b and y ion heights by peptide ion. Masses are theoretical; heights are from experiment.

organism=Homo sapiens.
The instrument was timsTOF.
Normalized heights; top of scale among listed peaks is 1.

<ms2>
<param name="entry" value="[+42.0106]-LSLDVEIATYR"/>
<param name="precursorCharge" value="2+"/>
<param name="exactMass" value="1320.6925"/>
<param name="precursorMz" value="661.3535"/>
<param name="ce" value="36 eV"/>
<peaks>
<Peak mz="439.23" h="0.79" assignment="y3"/>
<Peak mz="471.24" h="0.55" assignment="b4"/>
<Peak mz="510.27" h="0.27" assignment="y4"/>
<Peak mz="570.31" h="0.36" assignment="b5"/>
<Peak mz="623.35" h="1.00" assignment="y5"/>
<Peak mz="699.36" h="0.56" assignment="b6"/>
<Peak mz="752.39" h="0.25" assignment="y6"/>
</peaks>
</ms2>

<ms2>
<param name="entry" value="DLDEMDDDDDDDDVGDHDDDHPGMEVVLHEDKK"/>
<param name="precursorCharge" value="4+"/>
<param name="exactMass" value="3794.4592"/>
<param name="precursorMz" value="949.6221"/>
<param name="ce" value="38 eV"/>
<peaks>
<Peak mz="229.12" h="0.34" assignment="b2"/>
<Peak mz="344.15" h="0.67" assignment="b3"/>
<Peak mz="473.19" h="0.35" assignment="b4"/>
<Peak mz="519.28" h="0.53" assignment="y4"/>
<Peak mz="604.23" h="0.27" assignment="b5"/>
<Peak mz="719.26" h="0.34" assignment="b6"/>
<Peak mz="759.89" h="1.00" assignment="y13++"/>
<Peak mz="834.28" h="0.29" assignment="b7"/>
<Peak mz="868.49" h="0.21" assignment="y7"/>
<Peak mz="874.92" h="0.55" assignment="y15++"/>
<Peak mz="949.31" h="0.25" assignment="b8"/>
<Peak mz="966.81" h="0.52" assignment="b17++"/>
<Peak mz="1000.96" h="0.36" assignment="y17++"/>
<Peak mz="1064.34" h="0.05" assignment="b9"/>
<Peak mz="1136.52" h="0.48" assignment="y20++"/>
<Peak mz="1227.64" h="0.28" assignment="y10"/>
<Peak mz="1481.60" h="0.37" assignment="y26++"/>
</peaks>
</ms2>

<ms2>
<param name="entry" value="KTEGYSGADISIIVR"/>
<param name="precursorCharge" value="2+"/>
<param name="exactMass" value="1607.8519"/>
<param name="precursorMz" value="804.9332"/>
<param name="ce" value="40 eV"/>
<peaks>
<Peak mz="359.19" h="0.29" assignment="b3"/>
<Peak mz="387.27" h="0.40" assignment="y3"/>
<Peak mz="416.21" h="0.42" assignment="b4"/>
<Peak mz="500.36" h="0.29" assignment="y4"/>
<Peak mz="579.28" h="0.75" assignment="b5"/>
<Peak mz="587.39" h="0.17" assignment="y5"/>
<Peak mz="666.31" h="0.56" assignment="b6"/>
<Peak mz="700.47" h="0.72" assignment="y6"/>
<Peak mz="723.33" h="0.30" assignment="b7"/>
<Peak mz="794.37" h="0.06" assignment="b8"/>
<Peak mz="815.50" h="0.35" assignment="y7"/>
<Peak mz="886.54" h="1.00" assignment="y8"/>
<Peak mz="909.39" h="0.17" assignment="b9"/>
<Peak mz="943.56" h="0.38" assignment="y9"/>
<Peak mz="1022.48" h="0.36" assignment="b10"/>
<Peak mz="1030.59" h="0.40" assignment="y10"/>
<Peak mz="1250.67" h="0.07" assignment="y12"/>
</peaks>
</ms2>

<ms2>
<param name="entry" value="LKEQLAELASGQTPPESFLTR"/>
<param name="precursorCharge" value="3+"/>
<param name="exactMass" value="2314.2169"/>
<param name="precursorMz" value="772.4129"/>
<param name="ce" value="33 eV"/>
<peaks>
<Peak mz="425.23" h="0.80" assignment="y7++"/>
<Peak mz="473.75" h="0.72" assignment="y8++"/>
<Peak mz="498.79" h="0.08" assignment="b9++"/>
<Peak mz="524.28" h="0.31" assignment="y9++"/>
<Peak mz="588.31" h="0.54" assignment="y10++"/>
<Peak mz="634.85" h="0.62" assignment="b12++"/>
<Peak mz="683.41" h="0.27" assignment="b6"/>
<Peak mz="685.37" h="0.88" assignment="b13++"/>
<Peak mz="733.90" h="0.38" assignment="b14++"/>
<Peak mz="812.45" h="0.29" assignment="b7"/>
<Peak mz="816.92" h="1.00" assignment="y15++"/>
<Peak mz="849.45" h="0.71" assignment="y7"/>
<Peak mz="890.46" h="0.45" assignment="b17++"/>
<Peak mz="925.54" h="0.14" assignment="b8"/>
<Peak mz="946.50" h="0.59" assignment="y8"/>
<Peak mz="973.00" h="0.47" assignment="y18++"/>
<Peak mz="996.57" h="0.59" assignment="b9"/>
<Peak mz="1020.54" h="0.36" assignment="b19++"/>
<Peak mz="1047.55" h="0.08" assignment="y9"/>
<Peak mz="1140.63" h="0.38" assignment="b11"/>
<Peak mz="1175.61" h="0.30" assignment="y10"/>
</peaks>
</ms2>

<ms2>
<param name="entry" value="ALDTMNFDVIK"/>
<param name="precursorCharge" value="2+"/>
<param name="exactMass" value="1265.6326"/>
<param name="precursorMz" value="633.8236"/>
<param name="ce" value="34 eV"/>
<peaks>
<Peak mz="260.20" h="0.14" assignment="y2"/>
<Peak mz="300.16" h="0.21" assignment="b3"/>
<Peak mz="359.27" h="0.23" assignment="y3"/>
<Peak mz="401.20" h="0.22" assignment="b4"/>
<Peak mz="474.29" h="0.28" assignment="y4"/>
<Peak mz="532.24" h="0.14" assignment="b5"/>
<Peak mz="621.36" h="0.28" assignment="y5"/>
<Peak mz="646.29" h="0.07" assignment="b6"/>
<Peak mz="735.40" h="0.70" assignment="y6"/>
<Peak mz="793.35" h="0.10" assignment="b7"/>
<Peak mz="866.44" h="0.83" assignment="y7"/>
<Peak mz="908.38" h="0.13" assignment="b8"/>
<Peak mz="967.49" h="0.49" assignment="y8"/>
<Peak mz="1007.45" h="0.07" assignment="b9"/>
<Peak mz="1082.52" h="1.00" assignment="y9"/>
<Peak mz="1120.53" h="0.04" assignment="b10"/>
<Peak mz="1195.60" h="0.11" assignment="y10"/>
</peaks>
</ms2>

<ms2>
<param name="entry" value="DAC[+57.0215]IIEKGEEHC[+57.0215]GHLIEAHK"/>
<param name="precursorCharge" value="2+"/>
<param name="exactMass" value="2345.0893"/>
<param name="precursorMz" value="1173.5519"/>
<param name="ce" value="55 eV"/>
<peaks>
<Peak mz="284.17" h="0.74" assignment="y2"/>
<Peak mz="347.10" h="0.70" assignment="b3"/>
<Peak mz="460.19" h="1.00" assignment="b4"/>
<Peak mz="484.25" h="0.63" assignment="y4"/>
<Peak mz="573.27" h="0.63" assignment="b5"/>
<Peak mz="887.43" h="0.12" assignment="b8"/>
<Peak mz="904.50" h="0.95" assignment="y8"/>
<Peak mz="1064.53" h="0.96" assignment="y9"/>
<Peak mz="1145.51" h="0.87" assignment="b10"/>
</peaks>
</ms2>

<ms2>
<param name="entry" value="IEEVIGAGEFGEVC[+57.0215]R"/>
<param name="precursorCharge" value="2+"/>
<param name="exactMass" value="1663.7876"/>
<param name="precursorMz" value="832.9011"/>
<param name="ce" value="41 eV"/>
<peaks>
<Peak mz="372.18" h="0.64" assignment="b3"/>
<Peak mz="434.22" h="0.33" assignment="y3"/>
<Peak mz="471.24" h="1.00" assignment="b4"/>
<Peak mz="620.28" h="0.14" assignment="y5"/>
<Peak mz="641.35" h="0.13" assignment="b6"/>
<Peak mz="712.39" h="0.49" assignment="b7"/>
<Peak mz="767.35" h="0.23" assignment="y6"/>
<Peak mz="1024.45" h="0.32" assignment="y9"/>
<Peak mz="1081.47" h="0.20" assignment="y10"/>
<Peak mz="1194.56" h="0.44" assignment="y11"/>
</peaks>
</ms2>

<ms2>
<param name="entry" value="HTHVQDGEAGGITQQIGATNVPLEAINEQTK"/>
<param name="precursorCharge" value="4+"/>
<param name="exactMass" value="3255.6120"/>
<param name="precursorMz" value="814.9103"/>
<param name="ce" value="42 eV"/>
<peaks>
<Peak mz="302.15" h="0.21" assignment="b5++"/>
<Peak mz="376.17" h="0.10" assignment="b3"/>
<Peak mz="376.22" h="0.19" assignment="y3"/>
<Peak mz="388.18" h="0.49" assignment="b7++"/>
<Peak mz="452.70" h="0.51" assignment="b8++"/>
<Peak mz="475.24" h="0.11" assignment="b4"/>
<Peak mz="488.22" h="0.38" assignment="b9++"/>
<Peak mz="505.26" h="0.33" assignment="y4"/>
<Peak mz="516.73" h="0.19" assignment="b10++"/>
<Peak mz="545.24" h="0.33" assignment="b11++"/>
<Peak mz="571.81" h="1.00" assignment="y10++"/>
<Peak mz="601.78" h="0.24" assignment="b12++"/>
<Peak mz="603.30" h="0.15" assignment="b5"/>
<Peak mz="619.30" h="0.42" assignment="y5"/>
<Peak mz="621.34" h="0.20" assignment="y11++"/>
<Peak mz="652.30" h="0.24" assignment="b13++"/>
<Peak mz="678.36" h="0.27" assignment="y12++"/>
<Peak mz="716.33" h="0.21" assignment="b14++"/>
<Peak mz="718.33" h="0.21" assignment="b6"/>
<Peak mz="732.39" h="0.25" assignment="y6"/>
<Peak mz="775.35" h="0.12" assignment="b7"/>
<Peak mz="780.36" h="0.32" assignment="b15++"/>
<Peak mz="803.43" h="0.21" assignment="y7"/>
<Peak mz="836.91" h="0.24" assignment="b16++"/>
<Peak mz="849.46" h="0.14" assignment="y16++"/>
<Peak mz="865.42" h="0.15" assignment="b17++"/>
<Peak mz="900.93" h="0.24" assignment="b18++"/>
<Peak mz="904.39" h="0.45" assignment="b8"/>
<Peak mz="913.49" h="0.13" assignment="y17++"/>
<Peak mz="932.47" h="0.40" assignment="y8"/>
<Peak mz="951.46" h="0.14" assignment="b19++"/>
<Peak mz="975.43" h="0.22" assignment="b9"/>
<Peak mz="1008.48" h="0.26" assignment="b20++"/>
<Peak mz="1028.04" h="0.08" assignment="y19++"/>
<Peak mz="1032.45" h="0.17" assignment="b10"/>
<Peak mz="1045.55" h="0.20" assignment="y9"/>
<Peak mz="1058.01" h="0.25" assignment="b21++"/>
<Peak mz="1089.47" h="0.14" assignment="b11"/>
<Peak mz="1106.54" h="0.15" assignment="b22++"/>
<Peak mz="1141.60" h="0.02" assignment="y22++"/>
<Peak mz="1142.61" h="0.11" assignment="y10"/>
<Peak mz="1202.55" h="0.19" assignment="b12"/>
<Peak mz="1241.67" h="0.13" assignment="y11"/>
<Peak mz="1303.60" h="0.19" assignment="b13"/>
<Peak mz="1319.66" h="0.03" assignment="b26++"/>
<Peak mz="1355.72" h="0.08" assignment="y12"/>
<Peak mz="1376.69" h="0.11" assignment="b27++"/>
<Peak mz="1431.66" h="0.08" assignment="b14"/>
<Peak mz="1559.72" h="0.02" assignment="b15"/>
<Peak mz="1584.82" h="0.15" assignment="y15"/>
</peaks>
</ms2>